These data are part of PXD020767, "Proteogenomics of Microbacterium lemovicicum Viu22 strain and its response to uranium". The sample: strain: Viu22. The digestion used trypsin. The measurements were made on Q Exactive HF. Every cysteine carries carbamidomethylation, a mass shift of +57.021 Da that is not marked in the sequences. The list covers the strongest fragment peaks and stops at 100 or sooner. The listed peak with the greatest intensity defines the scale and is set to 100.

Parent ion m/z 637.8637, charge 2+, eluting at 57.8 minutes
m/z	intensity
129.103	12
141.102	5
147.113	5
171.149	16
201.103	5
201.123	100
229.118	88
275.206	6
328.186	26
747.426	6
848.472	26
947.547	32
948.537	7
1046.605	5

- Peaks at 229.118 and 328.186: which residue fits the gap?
  Spacing 99.068 -> valine (V), residue mass 99.068.

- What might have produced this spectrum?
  {"DLVVTTLEEKK": "firm, 99%"}

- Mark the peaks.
  201.123 a2 | 229.118 b2 | 947.547 y8 | 328.186 b3 | 848.472 y7 | 129.103 y1-H2O | 275.206 y2 | 747.426 y6 | 1046.605 y9 | 147.113 y1

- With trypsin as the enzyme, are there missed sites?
  Count: 1. Location: after K10.